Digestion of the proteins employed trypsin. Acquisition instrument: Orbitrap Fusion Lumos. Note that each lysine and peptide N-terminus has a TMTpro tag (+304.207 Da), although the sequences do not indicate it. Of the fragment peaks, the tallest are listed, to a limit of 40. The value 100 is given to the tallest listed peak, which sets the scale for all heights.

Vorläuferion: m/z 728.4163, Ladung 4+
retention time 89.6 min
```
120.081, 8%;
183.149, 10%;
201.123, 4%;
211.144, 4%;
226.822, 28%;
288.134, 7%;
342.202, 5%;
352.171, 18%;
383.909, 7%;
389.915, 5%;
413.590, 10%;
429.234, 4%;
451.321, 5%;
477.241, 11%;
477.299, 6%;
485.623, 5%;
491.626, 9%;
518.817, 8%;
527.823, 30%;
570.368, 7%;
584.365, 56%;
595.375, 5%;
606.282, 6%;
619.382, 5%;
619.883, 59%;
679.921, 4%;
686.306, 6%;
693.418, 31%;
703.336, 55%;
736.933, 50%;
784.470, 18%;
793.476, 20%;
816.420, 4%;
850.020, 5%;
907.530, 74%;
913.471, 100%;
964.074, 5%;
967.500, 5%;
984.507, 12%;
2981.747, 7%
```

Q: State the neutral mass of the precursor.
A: The neutral mass is 2909.636 Da, from (m/z − 1.00728) × 4.

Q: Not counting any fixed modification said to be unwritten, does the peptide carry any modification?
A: None.

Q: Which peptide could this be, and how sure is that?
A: TDKTIAFSLLDLAPIPEGSSAR
Probability: 0.99

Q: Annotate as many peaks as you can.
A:
913.471,y9
907.530,b11^2
619.883,b6^2
584.365,b5^2
703.336,y7
736.933,b8^2
693.418,b7^2
527.823,b4^2
793.476,b9^2
352.171,y7^2
784.470,b9-H2O^2
984.507,y10
477.241,y5
183.149,int(PI-CO)
518.817,b4-H2O^2
120.081,Imm-F
686.306,y7-NH3
606.282,y6
477.299,b3^2
342.202,int(LLD)
964.074,b12^2
850.020,b10^2
429.234,int(SLLD)
211.144,int(PI)
201.123,int(SL)
816.420,y8

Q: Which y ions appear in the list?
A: y5, y6, y7, y8, y9 and y10.

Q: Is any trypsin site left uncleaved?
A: The peptide has 1, after K3.

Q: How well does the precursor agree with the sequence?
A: Theory gives m/z 728.4163; the error is then +0.1 ppm.